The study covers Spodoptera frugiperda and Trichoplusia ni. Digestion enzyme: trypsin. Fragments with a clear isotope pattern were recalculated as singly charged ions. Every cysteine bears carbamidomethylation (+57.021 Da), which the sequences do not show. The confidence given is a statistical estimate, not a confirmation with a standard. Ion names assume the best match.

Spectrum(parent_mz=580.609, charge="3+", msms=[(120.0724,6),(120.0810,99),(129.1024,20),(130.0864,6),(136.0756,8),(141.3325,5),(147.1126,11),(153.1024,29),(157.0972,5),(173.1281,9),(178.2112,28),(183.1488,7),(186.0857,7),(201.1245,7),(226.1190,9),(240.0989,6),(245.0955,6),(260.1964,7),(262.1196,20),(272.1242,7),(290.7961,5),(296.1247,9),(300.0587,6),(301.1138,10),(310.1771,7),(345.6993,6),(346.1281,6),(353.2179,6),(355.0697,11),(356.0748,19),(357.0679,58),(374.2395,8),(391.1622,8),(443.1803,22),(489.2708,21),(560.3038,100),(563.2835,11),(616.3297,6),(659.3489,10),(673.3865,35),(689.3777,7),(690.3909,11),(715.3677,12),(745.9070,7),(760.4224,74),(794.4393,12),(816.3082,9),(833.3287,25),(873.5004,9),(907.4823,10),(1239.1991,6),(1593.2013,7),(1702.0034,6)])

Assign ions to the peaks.
560.3038: y5, 120.0810: immonium F, 760.4224: y7, 673.3865: y6, 833.3287: b7, 443.1803: int(EPSE), 489.2708: y4, 262.1196: b2, 129.1024: y1-H2O, 147.1126: y1, 907.4823: y8, 301.1138: int(ADN), 816.3082: b7-NH3, 173.1281: int(SL-CO), 391.1622: b3, 374.2395: y3, 201.1245: int(SL), 260.1964: y2, 130.0864: y1-NH3, 245.0955: b2-NH3

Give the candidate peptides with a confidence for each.
FNEPSEEFSLADNIK [firm, 99%]

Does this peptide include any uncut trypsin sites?
Zero.

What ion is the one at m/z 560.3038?
Assignment for m/z 560.3038: y5, i.e. the last 5 residues (ADNIK), charge 1+.

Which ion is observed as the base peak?
m/z 560.3038: y5, the last 5 residues (ADNIK), charge 1+.

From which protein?
3-hydroxyisobutyryl-CoA hydrolase, mitochondrial (LOC113501448, A0A7E5WCM0, Trichoplusia ni), residues 227 to 241.